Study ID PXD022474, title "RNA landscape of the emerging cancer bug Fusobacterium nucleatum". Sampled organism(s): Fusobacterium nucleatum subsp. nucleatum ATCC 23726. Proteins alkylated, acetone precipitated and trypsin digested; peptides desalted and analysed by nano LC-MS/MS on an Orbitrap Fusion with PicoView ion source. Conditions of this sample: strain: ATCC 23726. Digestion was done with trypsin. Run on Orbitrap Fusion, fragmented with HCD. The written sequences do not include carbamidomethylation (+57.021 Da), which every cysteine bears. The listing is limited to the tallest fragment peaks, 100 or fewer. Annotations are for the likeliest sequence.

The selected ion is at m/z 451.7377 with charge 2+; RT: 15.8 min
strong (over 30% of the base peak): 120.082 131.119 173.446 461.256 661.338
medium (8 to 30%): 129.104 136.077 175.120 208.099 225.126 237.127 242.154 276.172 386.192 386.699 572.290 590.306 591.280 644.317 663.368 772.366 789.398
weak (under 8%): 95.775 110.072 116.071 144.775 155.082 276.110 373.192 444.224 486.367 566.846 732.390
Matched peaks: 175.120 = y1 +R; 276.172 = y2 +T; 461.256 = y4 +AN; 590.306 = y5 +E; 661.338 = y6 +A; 789.398 = y7 +Q; 242.154 = b2 +LQ; 373.192 = y3-NH3; 444.224 = y4-NH3; 572.290 = y5-H2O; 644.317 = y6-NH3; 772.366 = y7-NH3; 386.192 = y7-H2O 2+; 225.126 = b2-NH3
Match: LQAEANTR - secure
Modifications: none
Molecular formula: C36H63N13O14
Bond coverage: 6 of 7
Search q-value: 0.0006
Source protein: Adhesion protein FadA (fadA2, D5RDZ5)
Residues: 78-85
Species: Fusobacterium nucleatum
Stretches of unproven order: A5-N6